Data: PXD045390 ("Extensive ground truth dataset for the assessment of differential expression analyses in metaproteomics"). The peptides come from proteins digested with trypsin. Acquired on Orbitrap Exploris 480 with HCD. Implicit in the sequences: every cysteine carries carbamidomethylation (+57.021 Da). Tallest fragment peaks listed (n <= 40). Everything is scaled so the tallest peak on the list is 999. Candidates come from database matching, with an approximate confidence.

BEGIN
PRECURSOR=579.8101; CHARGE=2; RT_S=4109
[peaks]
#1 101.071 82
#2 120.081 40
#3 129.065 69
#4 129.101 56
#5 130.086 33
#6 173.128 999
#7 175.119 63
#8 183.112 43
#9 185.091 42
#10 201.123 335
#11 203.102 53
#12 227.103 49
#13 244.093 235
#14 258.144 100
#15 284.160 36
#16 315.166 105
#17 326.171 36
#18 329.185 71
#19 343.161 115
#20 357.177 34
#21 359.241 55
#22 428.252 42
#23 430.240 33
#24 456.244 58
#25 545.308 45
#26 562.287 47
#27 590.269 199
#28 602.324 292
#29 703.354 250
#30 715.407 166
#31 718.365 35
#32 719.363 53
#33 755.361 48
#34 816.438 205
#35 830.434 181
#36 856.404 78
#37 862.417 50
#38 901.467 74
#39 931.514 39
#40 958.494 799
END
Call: TVGADLGADAIR - 99%
Modifications: none
Formula: C48H83N15O18
Monoisotopic mass: 1157.6041 Da
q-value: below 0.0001
Observed mass: 1157.606 Da
Peak identities:
mz,ion
101.07,internal GA-CO
129.07,internal GA
173.13,a2
175.12,y1
183.11,b2-H2O
201.12,b2
244.09,internal GAD
258.14,b3
329.19,b4
343.16,internal VGAD
357.18,internal GADL
359.24,y3
545.31,y5
602.32,y6
715.41,y7
830.43,y8
901.47,y9
958.49,y10